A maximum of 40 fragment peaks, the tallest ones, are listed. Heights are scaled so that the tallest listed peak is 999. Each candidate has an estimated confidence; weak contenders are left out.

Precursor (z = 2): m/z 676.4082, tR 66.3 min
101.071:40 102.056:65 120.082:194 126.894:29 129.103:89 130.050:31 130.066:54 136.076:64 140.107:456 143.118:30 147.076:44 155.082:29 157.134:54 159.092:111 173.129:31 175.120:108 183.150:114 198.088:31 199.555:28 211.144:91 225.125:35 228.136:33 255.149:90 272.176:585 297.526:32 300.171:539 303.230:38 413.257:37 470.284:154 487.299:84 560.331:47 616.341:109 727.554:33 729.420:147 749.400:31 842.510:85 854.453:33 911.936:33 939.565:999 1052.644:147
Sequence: WLIPLLEGK(prop)AR - 85%; something else - 15%
Mods: propionylation on K9 | Elemental formula: C65H106N16O15 | Calculated monoisotopic mass: 1350.8024 Da | Precursor mass error: -0.4 ppm | Explained intensity: 68% | Backbone bonds with an ion: 7 of 10 | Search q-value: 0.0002 | Source protein: Acyl-CoA dehydrogenase family member 10 (ACAD10, Q6JQN1) | Neutral mass: 1350.802 Da
What each peak is: y1+ at 175.120 | y4+ at 487.299 | y5+ at 616.341 | y6+ at 729.420 | y7+ at 842.510 | y8+ at 939.565 | y8++ at 470.284 | y9+ at 1052.644 | b2+ at 300.171 | b3+ at 413.257 | a2+ at 272.176 | internal IP-CO at 183.150 | internal IP at 211.144 | immonium E at 102.056 | immonium W at 159.092

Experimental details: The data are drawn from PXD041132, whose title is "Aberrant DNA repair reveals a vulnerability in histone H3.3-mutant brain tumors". The analysed material came from Homo sapiens. Recorded for this sample: strain: U2OS; material: cells (histone gel bands from total extract). The proteins had been digested by trypsin. Instrument: Q Exactive HF (fragmentation by HCD).